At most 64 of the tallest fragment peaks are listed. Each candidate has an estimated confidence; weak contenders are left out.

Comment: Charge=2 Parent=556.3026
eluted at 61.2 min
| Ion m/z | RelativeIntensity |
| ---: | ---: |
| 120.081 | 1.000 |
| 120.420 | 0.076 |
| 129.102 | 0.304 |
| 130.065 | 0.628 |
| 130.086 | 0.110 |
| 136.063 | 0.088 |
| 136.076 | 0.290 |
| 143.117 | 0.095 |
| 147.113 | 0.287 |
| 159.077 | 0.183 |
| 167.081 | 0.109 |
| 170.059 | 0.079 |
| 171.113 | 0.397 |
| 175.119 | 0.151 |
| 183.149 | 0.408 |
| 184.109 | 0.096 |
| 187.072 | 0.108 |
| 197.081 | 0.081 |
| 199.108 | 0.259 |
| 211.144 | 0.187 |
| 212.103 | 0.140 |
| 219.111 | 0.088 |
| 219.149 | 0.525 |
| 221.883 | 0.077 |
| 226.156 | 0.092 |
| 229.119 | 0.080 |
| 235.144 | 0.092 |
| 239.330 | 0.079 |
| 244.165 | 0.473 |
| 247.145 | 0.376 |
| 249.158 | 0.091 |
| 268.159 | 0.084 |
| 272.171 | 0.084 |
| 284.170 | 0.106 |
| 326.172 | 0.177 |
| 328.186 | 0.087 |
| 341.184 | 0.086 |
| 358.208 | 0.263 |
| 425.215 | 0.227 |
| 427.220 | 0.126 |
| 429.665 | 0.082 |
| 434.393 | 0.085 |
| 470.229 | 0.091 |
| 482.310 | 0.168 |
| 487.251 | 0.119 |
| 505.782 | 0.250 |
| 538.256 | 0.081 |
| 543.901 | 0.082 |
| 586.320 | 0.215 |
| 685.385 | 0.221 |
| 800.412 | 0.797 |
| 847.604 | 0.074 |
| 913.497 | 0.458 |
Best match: TPLDVVENPK 99%
Modifications: none
Calculated mass: 1110.5921 Da
Precursor mass error: -1.3 ppm
Explained intensity: 44%
Bonds covered: 9 of 9
Protein: DL-methionine transporter subunit periplasmic-binding component of ABC superfamily (metQ, Q1LQF4)
Species: Cupriavidus metallidurans
Observed mass: 1110.591 Da
Cleavage: one end was not made by the enzyme
Peak assignments:
mz,ion
800.412,y7
244.165,y2
913.497,y8
171.113,a2
129.102,y1-H2O
147.113,y1
358.208,y3
199.108,b2
505.782,y9^2+
685.385,y6
586.320,y5
326.172,PLD internal
427.220,b4
487.251,y4
130.086,y1-NH3
226.156,y2-H2O
470.229,y4-NH3
328.186,LDV internal
341.184,y3-NH3

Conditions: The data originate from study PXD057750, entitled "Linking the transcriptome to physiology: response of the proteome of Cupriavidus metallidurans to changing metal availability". Origin (species): Cupriavidus metallidurans CH34. Recorded for this sample: medium: Tris-buffered mineral salt medium with sodium gluconate. The peptides come from proteins digested with trypsin. Spectra from Orbitrap Exploris 480, fragmentation method HCD.